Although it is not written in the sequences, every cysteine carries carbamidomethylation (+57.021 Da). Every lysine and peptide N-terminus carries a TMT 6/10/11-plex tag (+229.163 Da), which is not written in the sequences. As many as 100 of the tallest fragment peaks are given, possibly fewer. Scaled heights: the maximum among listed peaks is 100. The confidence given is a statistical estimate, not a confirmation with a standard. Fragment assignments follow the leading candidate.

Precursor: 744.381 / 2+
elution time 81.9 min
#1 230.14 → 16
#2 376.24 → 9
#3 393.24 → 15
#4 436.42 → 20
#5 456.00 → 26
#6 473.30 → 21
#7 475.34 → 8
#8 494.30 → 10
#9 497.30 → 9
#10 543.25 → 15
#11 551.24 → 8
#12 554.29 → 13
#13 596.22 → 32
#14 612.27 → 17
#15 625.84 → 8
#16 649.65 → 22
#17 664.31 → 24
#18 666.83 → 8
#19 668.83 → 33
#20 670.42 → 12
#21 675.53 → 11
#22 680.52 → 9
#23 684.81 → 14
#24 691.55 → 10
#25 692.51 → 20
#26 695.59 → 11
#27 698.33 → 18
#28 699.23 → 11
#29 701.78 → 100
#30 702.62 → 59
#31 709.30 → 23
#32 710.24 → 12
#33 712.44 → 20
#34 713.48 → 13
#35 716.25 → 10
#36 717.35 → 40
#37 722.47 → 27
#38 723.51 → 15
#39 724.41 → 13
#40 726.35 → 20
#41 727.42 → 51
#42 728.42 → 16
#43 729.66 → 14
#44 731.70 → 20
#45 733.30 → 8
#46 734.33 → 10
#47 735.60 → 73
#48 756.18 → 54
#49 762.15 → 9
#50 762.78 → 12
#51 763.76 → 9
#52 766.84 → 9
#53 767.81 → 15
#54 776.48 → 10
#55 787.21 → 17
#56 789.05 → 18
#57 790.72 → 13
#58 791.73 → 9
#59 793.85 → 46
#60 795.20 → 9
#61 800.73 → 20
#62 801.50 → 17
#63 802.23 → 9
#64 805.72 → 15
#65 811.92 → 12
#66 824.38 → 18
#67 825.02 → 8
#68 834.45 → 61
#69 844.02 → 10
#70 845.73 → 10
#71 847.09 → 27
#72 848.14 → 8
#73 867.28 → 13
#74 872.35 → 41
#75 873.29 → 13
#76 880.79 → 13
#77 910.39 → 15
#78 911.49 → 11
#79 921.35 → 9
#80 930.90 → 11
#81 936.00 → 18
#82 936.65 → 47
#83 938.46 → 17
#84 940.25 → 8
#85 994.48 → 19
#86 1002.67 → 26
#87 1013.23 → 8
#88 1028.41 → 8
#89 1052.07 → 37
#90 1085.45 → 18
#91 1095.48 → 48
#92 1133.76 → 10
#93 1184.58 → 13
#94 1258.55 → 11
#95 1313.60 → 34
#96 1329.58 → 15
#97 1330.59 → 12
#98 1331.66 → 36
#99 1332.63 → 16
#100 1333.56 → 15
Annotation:
ion	m/z
y8	994.48
y9 +T	1095.48
b1 +Y	393.24
b2 +T	494.30
b3 +G	551.24
b6 +LCN	938.46
b7 +F	1085.45
b8 +V	1184.58
b9 +E	1313.60
b6-17	921.35
y5 or b4	664.31
y6 or b5	824.38
prec-18^2	735.60
Assignment: YTGLCNFVER
Est. probability: 0.90
PTMs: only the fixed ones
Calculated monoisotopic mass: 1486.7441 Da
Bonds covered: 7 of 9
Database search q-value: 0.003
Protein: Metalloproteinase inhibitor 3 (TIMP3, P35625)
Neutral mass: 1486.747 Da
Specificity: one end was not made by the enzyme

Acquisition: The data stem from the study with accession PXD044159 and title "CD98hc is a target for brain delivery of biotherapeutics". Biological source: Homo sapiens. The protease used was trypsin. Measured on Orbitrap Fusion (CID). The fragment scans are low resolution (about ±0.5 m/z).